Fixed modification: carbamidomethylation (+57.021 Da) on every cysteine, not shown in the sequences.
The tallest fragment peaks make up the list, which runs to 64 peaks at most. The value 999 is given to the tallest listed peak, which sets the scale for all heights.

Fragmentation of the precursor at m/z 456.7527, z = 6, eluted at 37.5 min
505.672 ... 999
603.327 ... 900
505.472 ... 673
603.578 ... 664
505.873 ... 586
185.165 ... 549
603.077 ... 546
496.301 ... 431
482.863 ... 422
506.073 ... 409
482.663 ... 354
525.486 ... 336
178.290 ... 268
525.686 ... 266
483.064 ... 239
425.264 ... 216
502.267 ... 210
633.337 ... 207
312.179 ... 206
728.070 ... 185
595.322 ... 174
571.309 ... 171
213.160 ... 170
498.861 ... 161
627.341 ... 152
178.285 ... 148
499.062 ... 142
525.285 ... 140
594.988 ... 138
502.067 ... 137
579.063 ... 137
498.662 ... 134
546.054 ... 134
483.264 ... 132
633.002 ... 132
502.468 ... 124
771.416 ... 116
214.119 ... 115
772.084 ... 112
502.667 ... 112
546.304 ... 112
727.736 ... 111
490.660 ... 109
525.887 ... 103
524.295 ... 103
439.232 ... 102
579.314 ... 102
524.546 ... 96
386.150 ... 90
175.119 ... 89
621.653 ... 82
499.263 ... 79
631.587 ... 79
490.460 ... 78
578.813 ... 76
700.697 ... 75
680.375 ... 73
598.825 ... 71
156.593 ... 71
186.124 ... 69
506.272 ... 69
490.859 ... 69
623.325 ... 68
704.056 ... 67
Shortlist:
#1 IVNPMSHLVRPDRPISPQAMAIHR | fairly confident
Elemental formula: C119H199N39O31S2
Precursor mass error: +3.3 ppm
Measured neutral mass: 2734.473 Da
Residues whose order the peaks leave open: I1-V2, N3-P4, S6-A19
Peak identities: 175.119 [y1]; 312.179 [y2]; 156.593 [y2^2+]; 425.264 [y3]; 496.301 [y4]; 627.341 [y5]; 727.736 [y19^3+]; 771.416 [y20^3+]; 213.160 [b2]; 185.165 [a2]; 728.070 [y19^3+ 13C]

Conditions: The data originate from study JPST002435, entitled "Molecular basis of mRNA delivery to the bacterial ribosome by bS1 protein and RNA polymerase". The sample was obtained from Escherichia coli. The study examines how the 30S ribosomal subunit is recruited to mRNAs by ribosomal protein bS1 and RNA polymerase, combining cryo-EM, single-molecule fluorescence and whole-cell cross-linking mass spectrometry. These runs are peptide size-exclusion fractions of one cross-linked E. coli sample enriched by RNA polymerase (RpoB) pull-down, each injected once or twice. The sample: fraction: peptide SEC fraction 7. The digestion used trypsin. Acquisition details: instrument Orbitrap Fusion Lumos, fragmentation HCD.